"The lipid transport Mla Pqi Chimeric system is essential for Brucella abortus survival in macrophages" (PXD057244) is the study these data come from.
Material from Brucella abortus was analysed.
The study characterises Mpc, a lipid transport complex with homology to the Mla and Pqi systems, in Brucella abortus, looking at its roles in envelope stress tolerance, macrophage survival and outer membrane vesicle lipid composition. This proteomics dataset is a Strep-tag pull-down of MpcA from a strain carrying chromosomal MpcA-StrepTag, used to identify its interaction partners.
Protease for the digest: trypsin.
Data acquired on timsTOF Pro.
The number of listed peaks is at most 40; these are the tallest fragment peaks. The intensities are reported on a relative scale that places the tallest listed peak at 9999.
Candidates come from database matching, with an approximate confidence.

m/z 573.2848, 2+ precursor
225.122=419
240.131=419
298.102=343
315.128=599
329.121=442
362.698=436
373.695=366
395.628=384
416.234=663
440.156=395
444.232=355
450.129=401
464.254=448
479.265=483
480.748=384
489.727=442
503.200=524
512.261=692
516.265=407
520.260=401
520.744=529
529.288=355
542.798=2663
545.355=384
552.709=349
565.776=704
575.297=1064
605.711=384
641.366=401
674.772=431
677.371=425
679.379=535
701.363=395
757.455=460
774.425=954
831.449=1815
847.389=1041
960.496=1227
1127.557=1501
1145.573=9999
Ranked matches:
- NAEGPSWTRK | good, 90%
Chemical formula: C49H76N16O16; Matched intensity: 49%; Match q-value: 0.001; From protein: 2-oxoglutarate dehydrogenase E1 component (sucA, Q57AX5); Protein positions: 64-73; Organism: Brucella abortus; Precursor neutral mass: 1144.555 Da; Residues the ladder does not order: S6-K10
Peak assignments: 298.102 -> b3-NH3, 315.128 -> b3, 416.234 -> y7^2, 480.748 -> y8^2, 516.265 -> y9^2, 677.371 -> y5, 774.425 -> y6, 831.449 -> y7, 960.496 -> y8, 1145.573 -> prec